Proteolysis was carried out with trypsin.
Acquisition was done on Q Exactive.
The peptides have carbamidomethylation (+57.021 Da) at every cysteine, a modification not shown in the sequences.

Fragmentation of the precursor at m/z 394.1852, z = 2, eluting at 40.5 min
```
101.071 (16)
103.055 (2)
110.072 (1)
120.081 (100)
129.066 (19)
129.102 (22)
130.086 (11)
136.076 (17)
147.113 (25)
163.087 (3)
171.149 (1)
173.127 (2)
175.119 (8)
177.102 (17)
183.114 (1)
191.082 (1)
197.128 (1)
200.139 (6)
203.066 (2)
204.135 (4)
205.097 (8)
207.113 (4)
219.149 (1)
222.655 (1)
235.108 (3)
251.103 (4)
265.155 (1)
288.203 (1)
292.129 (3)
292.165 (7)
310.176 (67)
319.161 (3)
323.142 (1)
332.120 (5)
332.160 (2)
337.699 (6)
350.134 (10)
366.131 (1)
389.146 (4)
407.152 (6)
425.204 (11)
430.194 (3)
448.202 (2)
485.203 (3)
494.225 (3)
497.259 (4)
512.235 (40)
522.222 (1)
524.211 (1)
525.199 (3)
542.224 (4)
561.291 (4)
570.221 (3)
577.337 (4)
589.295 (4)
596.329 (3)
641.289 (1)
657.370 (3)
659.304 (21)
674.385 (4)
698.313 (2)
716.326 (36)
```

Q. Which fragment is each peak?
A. y1 +K = 147.113, y2 +Y = 310.176, y3 +D = 425.204, y4 +S = 512.235, y5 +F = 659.304, y6 +G = 716.326, b2 +AG = 129.066, y1-H2O = 129.102, y1-NH3 = 130.086, y2-H2O = 292.165, y4-H2O = 494.225, y5-H2O = 641.289, y6-H2O = 698.313, a2 = 101.071, internal GF-CO = 177.102, internal SD = 203.066, internal GF = 205.097, internal FS-CO = 207.113, internal FS = 235.108, internal GFS = 292.129, internal FSD = 350.134, internal SDY = 366.131, F immonium = 120.081, Y immonium = 136.076

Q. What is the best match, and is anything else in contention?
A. {"AGFSDYK": 0.99}

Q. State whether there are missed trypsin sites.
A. No.